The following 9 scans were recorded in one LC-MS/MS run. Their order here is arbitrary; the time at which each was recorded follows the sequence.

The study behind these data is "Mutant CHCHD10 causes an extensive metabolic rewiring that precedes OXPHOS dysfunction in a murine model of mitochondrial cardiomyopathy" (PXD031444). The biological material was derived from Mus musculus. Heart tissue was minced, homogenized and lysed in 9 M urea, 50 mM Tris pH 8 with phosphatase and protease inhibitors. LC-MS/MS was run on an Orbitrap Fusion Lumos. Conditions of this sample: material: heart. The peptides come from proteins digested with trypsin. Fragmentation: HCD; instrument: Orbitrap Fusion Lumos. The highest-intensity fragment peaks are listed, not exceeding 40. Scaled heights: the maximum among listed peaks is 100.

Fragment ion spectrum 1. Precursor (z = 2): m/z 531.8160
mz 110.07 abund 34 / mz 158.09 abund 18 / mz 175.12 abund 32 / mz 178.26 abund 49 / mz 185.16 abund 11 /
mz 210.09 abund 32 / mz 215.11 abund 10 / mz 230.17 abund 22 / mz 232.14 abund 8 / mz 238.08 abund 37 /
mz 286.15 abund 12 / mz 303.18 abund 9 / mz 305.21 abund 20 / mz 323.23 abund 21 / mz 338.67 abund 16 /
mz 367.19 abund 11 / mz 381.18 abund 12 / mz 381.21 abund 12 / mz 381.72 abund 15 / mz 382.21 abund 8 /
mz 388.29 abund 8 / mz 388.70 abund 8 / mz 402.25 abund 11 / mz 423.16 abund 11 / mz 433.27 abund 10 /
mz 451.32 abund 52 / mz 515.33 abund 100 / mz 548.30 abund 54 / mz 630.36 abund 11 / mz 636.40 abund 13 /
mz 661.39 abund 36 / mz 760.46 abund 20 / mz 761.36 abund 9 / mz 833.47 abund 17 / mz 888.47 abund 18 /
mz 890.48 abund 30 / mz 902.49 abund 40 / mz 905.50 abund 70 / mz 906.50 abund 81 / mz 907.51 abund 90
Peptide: [TMTpro]-QDIVAGR (high)
Peak assignments:
158.09 → y1-NH3
175.12 → y1
215.11 → y2-NH3
232.14 → y2
286.15 → y3-NH3
303.18 → y3
305.21 → cleaved tag
402.25 → y4
433.27 → b1
515.33 → y5
548.30 → b2
630.36 → y6
661.39 → b3
760.46 → b4
Retention time: 18.6 min

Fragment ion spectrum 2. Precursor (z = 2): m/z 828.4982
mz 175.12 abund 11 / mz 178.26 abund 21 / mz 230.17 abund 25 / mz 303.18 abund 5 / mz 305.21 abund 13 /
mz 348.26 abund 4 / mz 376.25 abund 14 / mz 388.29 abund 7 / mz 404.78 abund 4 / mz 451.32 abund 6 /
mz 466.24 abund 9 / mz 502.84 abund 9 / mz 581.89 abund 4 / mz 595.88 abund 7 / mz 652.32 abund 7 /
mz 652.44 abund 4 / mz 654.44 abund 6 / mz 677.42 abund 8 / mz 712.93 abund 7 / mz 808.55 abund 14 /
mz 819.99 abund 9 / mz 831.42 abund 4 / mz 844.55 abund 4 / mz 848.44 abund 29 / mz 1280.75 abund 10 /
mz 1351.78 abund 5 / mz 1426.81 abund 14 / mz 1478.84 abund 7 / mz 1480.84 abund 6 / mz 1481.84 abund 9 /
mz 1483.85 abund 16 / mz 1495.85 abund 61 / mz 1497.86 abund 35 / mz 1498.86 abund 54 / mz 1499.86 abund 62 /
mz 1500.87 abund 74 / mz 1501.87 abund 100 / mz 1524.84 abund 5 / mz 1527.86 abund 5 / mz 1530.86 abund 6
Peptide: [TMTpro]-AK[TMTpro]PVWYAGR (high)
Peak assignments:
175.12 → y1
303.18 → y3
305.21 → cleaved tag
348.26 → a1
376.25 → b1
466.24 → y4
502.84 → b4^2
595.88 → b5^2
652.32 → y5
677.42 → b6^2
712.93 → b7^2
808.55 → b2
819.99 → precursor-NH3^2
831.42 → y7-NH3
848.44 → y7
1280.75 → y8
Retention time: 42.6 min

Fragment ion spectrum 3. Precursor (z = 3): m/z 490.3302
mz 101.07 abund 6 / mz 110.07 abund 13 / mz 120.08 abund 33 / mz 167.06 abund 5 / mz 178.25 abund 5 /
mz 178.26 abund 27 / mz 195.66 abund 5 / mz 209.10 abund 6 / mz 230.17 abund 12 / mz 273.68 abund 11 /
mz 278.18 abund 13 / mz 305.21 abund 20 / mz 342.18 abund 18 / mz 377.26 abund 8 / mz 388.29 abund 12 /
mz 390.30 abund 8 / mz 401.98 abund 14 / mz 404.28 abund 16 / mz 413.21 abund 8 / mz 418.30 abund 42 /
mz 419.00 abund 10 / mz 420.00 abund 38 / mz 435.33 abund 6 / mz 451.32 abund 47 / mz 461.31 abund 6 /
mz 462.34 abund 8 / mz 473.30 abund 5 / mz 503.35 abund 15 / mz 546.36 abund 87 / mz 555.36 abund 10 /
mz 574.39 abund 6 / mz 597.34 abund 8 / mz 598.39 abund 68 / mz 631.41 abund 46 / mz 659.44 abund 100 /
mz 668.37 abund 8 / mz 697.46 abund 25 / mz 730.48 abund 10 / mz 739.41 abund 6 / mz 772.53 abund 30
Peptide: [TMTpro]-IQLLVFK[TMTpro] (high)
Peak assignments:
101.07 → immonium Q
120.08 → immonium F
305.21 → cleaved tag
390.30 → a1
418.30 → b1
451.32 → y1
546.36 → b2
598.39 → y2
659.44 → b3
697.46 → y3
772.53 → b4
Retention time: 94.2 min

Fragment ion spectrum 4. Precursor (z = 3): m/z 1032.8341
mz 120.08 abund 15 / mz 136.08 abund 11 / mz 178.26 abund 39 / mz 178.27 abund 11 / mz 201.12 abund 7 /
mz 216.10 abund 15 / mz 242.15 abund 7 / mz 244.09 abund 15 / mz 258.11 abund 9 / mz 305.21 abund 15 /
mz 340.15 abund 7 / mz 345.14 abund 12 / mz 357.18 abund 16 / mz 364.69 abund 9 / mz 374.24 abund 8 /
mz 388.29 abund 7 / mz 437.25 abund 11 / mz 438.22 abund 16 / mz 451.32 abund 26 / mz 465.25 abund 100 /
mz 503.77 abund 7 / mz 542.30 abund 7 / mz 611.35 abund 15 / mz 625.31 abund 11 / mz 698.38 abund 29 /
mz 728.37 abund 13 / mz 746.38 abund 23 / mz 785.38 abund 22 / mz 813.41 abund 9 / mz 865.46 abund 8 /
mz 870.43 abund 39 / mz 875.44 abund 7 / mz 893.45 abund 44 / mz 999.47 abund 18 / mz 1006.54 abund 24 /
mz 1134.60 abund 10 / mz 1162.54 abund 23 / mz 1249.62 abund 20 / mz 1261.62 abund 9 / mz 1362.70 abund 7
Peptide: [TMTpro]-C[Carbamidomethyl]PPSFLQDIESQEVYEGDSC[Carbamidomethyl]K[TMTpro] (high)
Peak assignments:
120.08 → immonium F
136.08 → immonium Y
216.10 → int(SQ)
242.15 → int(LQ)
244.09 → int(QD)
258.11 → int(QE)
305.21 → cleaved tag
345.14 → int(ESQ)
357.18 → int(LQD)
437.25 → a1
451.32 → y1
465.25 → b1
542.30 → int(PPSFL)
611.35 → y2
698.38 → y3
728.37 → b4-H2O
746.38 → b4
813.41 → y4
865.46 → a5
870.43 → y5
875.44 → b5-H2O
893.45 → b5
999.47 → y6
1006.54 → b6
1134.60 → b7
1162.54 → y7
1249.62 → b8
1261.62 → y8
1362.70 → b9
Retention time: 85.2 min

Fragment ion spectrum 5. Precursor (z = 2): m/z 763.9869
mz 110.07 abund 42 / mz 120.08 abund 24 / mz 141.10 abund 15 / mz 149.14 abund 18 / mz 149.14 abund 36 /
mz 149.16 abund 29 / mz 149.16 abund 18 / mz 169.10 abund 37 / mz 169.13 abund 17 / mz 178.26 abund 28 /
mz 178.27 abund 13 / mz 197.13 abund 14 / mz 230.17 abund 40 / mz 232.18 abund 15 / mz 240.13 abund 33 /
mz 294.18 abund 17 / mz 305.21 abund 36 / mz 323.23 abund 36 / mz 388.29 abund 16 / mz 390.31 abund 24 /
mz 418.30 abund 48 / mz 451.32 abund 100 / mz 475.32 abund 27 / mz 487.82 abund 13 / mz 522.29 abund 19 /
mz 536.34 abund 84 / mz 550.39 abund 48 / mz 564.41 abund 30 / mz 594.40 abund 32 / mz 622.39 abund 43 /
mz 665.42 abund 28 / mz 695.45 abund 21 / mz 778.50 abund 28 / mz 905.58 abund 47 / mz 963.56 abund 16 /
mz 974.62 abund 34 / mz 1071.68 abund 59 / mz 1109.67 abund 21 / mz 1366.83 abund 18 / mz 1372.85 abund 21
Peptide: [TMTpro]-IGFPLMIK[TMTpro] (high)
Peak assignments:
120.08 → immonium F
305.21 → cleaved tag
390.31 → a1
418.30 → b1
451.32 → y1
475.32 → b2
564.41 → y2
594.40 → a3
622.39 → b3
695.45 → y3
905.58 → y5
963.56 → b6
1109.67 → y7
Retention time: 96.2 min

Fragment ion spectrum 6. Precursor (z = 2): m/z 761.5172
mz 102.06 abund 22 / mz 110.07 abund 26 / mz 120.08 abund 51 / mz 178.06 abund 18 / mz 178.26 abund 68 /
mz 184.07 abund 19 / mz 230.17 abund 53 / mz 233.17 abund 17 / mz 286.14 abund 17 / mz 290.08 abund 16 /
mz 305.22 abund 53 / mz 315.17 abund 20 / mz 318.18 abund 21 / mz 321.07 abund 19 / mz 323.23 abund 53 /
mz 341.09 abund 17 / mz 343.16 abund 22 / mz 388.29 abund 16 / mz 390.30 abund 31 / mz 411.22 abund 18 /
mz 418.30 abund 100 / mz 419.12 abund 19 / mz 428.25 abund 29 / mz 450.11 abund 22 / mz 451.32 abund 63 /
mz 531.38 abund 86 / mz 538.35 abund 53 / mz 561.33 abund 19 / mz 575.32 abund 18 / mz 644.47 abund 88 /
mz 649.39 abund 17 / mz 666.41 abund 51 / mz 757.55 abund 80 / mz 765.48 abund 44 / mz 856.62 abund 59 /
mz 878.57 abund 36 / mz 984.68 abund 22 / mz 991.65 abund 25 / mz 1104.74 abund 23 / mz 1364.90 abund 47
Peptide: [TMTpro]-LLLLVQSK[TMTpro] (high)
Peak assignments:
305.22 → cleaved tag
315.17 → int(VQS)
390.30 → a1
418.30 → b1
428.25 → int(LVQS)
451.32 → y1
531.38 → b2
538.35 → y2
644.47 → b3
649.39 → y3-NH3
666.41 → y3
757.55 → b4
765.48 → y4
856.62 → b5
878.57 → y5
984.68 → b6
991.65 → y6
1104.74 → y7
Retention time: 90.6 min

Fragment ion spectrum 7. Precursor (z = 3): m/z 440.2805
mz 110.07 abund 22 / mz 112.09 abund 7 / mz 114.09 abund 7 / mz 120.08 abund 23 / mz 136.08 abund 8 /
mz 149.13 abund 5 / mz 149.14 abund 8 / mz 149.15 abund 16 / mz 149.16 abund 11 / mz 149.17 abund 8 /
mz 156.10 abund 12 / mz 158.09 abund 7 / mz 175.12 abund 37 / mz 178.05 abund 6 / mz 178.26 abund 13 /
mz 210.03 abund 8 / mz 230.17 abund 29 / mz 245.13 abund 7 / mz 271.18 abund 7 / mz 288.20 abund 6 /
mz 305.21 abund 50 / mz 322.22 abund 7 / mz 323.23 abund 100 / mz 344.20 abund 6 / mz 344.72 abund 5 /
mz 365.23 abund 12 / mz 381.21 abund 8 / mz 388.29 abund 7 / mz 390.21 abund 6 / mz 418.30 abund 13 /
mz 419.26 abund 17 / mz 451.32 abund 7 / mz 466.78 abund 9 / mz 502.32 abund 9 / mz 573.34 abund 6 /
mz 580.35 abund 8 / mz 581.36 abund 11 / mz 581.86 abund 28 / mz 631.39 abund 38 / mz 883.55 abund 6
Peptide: [TMTpro]-NLRPFVLR (high)
Peak assignments:
112.09 → immonium R-NH3
120.08 → immonium F
158.09 → y1-NH3
175.12 → y1
271.18 → y2-NH3
288.20 → y2
305.21 → cleaved tag
344.20 → int(PFV)
344.72 → b3^2
419.26 → b1
466.78 → b5^2
631.39 → y5
883.55 → y7-NH3
Retention time: 50.8 min

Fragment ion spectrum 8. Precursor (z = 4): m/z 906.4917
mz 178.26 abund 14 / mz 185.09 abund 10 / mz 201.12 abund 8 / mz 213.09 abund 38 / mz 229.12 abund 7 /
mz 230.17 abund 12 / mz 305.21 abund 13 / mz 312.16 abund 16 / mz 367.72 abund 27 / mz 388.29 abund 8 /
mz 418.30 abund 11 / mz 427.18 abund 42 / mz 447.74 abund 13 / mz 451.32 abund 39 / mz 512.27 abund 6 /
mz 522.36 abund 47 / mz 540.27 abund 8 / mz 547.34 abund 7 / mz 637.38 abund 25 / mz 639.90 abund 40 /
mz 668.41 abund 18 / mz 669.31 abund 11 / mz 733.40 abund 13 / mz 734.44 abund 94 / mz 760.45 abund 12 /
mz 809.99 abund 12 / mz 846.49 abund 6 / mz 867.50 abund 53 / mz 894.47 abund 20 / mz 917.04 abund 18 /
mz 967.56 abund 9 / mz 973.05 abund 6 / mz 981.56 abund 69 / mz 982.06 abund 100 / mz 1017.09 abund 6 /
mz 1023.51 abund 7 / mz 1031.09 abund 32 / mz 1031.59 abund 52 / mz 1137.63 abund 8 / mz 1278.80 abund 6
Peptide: [TMTpro]-LEGELK[TMTpro]GPSVDVEVPDVDLEC[Carbamidomethyl]PDAK[TMTpro] (high)
Peak assignments:
185.09 → int(PS)
201.12 → int(VE-CO)
213.09 → int(PD)
229.12 → int(VE)
305.21 → cleaved tag
312.16 → int(VPD)
367.72 → y4^2
418.30 → b1
427.18 → int(PDVD)
447.74 → y5^2
451.32 → y1
522.36 → y2
540.27 → int(PDVDL)
547.34 → b2
637.38 → y3
639.90 → b6^2
668.41 → b7^2
669.31 → int(PDVDLE)
733.40 → b4
734.44 → y4
760.45 → b9^2
809.99 → b10^2
846.49 → b5
867.50 → b11^2
894.47 → y5
917.04 → b12^2
973.05 → b13-NH3^2
981.56 → b13^2
982.06 → b13^2 isotope
1023.51 → y6
1031.09 → b14^2
1031.59 → b14^2 isotope
1278.80 → b6
Retention time: 82.6 min

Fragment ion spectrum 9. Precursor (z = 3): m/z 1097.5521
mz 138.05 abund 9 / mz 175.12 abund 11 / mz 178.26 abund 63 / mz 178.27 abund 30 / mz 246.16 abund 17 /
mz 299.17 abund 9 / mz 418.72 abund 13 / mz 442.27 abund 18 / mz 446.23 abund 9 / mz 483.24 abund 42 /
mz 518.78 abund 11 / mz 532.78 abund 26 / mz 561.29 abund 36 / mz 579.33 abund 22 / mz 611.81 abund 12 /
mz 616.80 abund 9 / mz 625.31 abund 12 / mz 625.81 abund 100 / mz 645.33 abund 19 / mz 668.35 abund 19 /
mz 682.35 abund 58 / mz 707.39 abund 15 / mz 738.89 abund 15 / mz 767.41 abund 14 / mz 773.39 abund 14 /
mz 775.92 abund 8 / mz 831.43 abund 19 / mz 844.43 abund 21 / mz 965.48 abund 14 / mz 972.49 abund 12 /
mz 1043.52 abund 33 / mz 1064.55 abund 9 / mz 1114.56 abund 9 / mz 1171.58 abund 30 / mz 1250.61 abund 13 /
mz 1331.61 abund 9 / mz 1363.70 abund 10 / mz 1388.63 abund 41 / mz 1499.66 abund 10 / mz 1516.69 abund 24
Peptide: [TMTpro]-HHQEEVGELLGQIQGC[Carbamidomethyl]GAAQAQAQAEAR (high)
Peak assignments:
175.12 → y1
246.16 → y2
299.17 → int(LGQ)
418.72 → b4^2
442.27 → b1
446.23 → y4
483.24 → b5^2
532.78 → b6^2
561.29 → b7^2
579.33 → b2
616.80 → b8-H2O^2
625.81 → b8^2
645.33 → y6
682.35 → b9^2
707.39 → b3
738.89 → b10^2
767.41 → b11^2
773.39 → y7
831.43 → b12^2
844.43 → y8
965.48 → b5
972.49 → y9
1043.52 → y10
1064.55 → b6
1114.56 → y11
1171.58 → y12
1250.61 → b8
1331.61 → y13
1363.70 → b9
1388.63 → y14
1499.66 → y15-NH3
1516.69 → y15
Retention time: 55.0 min